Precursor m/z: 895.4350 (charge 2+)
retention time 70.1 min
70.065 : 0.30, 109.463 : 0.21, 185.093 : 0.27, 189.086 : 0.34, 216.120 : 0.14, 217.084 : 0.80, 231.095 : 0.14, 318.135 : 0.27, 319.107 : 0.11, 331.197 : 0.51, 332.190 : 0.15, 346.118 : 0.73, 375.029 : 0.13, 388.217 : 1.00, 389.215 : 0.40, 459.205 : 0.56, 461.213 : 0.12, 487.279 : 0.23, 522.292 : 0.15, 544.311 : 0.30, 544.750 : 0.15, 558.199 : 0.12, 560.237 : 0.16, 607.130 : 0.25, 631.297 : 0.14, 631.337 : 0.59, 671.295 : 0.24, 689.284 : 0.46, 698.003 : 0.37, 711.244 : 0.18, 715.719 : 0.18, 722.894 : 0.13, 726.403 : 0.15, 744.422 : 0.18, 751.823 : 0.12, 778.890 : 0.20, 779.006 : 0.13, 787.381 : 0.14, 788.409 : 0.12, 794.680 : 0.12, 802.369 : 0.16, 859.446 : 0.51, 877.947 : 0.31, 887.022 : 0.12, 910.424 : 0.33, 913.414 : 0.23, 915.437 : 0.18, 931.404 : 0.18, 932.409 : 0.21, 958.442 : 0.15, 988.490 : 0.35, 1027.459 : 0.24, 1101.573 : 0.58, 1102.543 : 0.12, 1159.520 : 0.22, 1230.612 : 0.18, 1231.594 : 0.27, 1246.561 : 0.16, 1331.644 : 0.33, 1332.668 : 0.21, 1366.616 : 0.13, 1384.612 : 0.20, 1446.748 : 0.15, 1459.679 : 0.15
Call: SEEITELEDISGVGPSK
Confidence: 99%
Runners-up: n/a
Monoisotopic mass: 1788.8629 Da; Matched intensity: 62%; Source protein: Large ribosomal subunit protein eL32 (rpl32, I3R7P2); Species: Haloferax mediterranei; Residues whose order the peaks leave open: S1-E2, P15-K17
What each peak is:
70.065: Imm-P
189.086: a2+
217.084: b2+
231.095: internal TE
318.135: a3+
331.197: y3+
346.118: b3+
388.217: y4+
459.205: b4+
487.279: y5+
544.311: y6+
631.337: y7+
671.295: b6-H2O+
689.284: b6+
722.894: y14++
726.403: y8-H2O+
744.422: y8+
778.890: y15-NH3++
802.369: b7+
859.446: y9+
913.414: b8-H2O+
931.404: b8+
932.409: b8+ M+1
988.490: y10+
1101.573: y11+
1159.520: b10+
1230.612: y12+
1246.561: b11+
1331.644: y13+
1459.679: b14+

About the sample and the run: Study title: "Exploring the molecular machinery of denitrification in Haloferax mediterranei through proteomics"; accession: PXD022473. Sample organism: Haloferax mediterranei ATCC 33500. Digestion of the proteins employed trypsin. The fragmentation method was CID.